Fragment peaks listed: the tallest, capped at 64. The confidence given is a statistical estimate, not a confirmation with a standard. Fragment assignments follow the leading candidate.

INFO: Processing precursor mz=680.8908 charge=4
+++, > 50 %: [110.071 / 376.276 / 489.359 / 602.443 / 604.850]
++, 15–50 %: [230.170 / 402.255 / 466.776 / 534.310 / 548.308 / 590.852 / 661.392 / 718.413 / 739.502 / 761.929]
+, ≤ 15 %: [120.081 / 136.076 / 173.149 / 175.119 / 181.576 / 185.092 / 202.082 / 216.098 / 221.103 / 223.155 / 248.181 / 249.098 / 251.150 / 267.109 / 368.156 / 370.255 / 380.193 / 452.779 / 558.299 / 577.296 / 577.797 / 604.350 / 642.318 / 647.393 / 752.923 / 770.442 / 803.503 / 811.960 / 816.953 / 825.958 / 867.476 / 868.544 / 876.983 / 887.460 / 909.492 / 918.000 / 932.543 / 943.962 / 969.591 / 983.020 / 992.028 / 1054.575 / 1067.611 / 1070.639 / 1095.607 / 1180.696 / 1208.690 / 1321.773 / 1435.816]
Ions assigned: y1 at 376.28; y2 at 489.36; y3 at 602.44; y4 at 739.50; y4^2 at 370.26; y5 at 868.54; y6 at 969.59; y7 at 1070.64; b3 at 803.50; b3^2 at 402.26; b4 at 932.54; b4^2 at 466.78; b5 at 1095.61; b5^2 at 548.31; b6 at 1208.69; b6^2 at 604.85; b7 at 1321.77; b7^2 at 661.39; b8 at 1435.82; b8^2 at 718.41; b9^2 at 761.93; b10^2 at 825.96; y8-H2O at 1180.70; y8-H2O^2 at 590.85; b9-H2O^2 at 752.92; b10-H2O^2 at 816.95; b11-H2O^2 at 867.48; b12-H2O^2 at 918.00; b13-NH3^2 at 983.02; a5 at 1067.61; internal-NS at 202.08; internal-SQ at 216.10; internal-HI-CO at 223.16; internal-EH-H2O at 249.10; internal-HI at 251.15; internal-EH at 267.11; internal-TEH at 368.16; internal-EHI at 380.19; imm. H at 110.07; imm. Y at 136.08; whole tag at 230.17
Candidate: (tmt)-TK(tmt)DEYLINSQTTEHIIK(tmt)
Estimated probability: 99%
Mods: a TMT 6/10/11-plex tag on the N-terminus, a TMT 6/10/11-plex tag on K2 and a TMT 6/10/11-plex tag on K17
Error: -0.9 ppm
Cleavages seen: 14 of 16
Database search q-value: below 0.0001
Source protein: Isoleucine--tRNA ligase, mitochondrial (Iars2, Q8BIJ6)
Position in protein: 539-555
Species: Mus musculus
Precursor neutral mass: 2719.534 Da

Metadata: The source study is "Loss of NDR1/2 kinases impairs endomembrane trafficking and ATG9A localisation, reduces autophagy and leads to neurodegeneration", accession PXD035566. Source organism: Mus musculus. Sample conditions: strain: C57BL/6J background; material: hippocampus; time: postnatal day 20; extract: total proteome (phospho-enrichment flow-through), high-pH reversed-phase fraction; tmt mix: 5 control and 5 Ndr1/2 double knockout hippocampi; fraction: high-pH fraction 4. Peptides were generated by digestion with trypsin. The instrument in this experiment was Orbitrap Eclipse; ions were fragmented by HCD.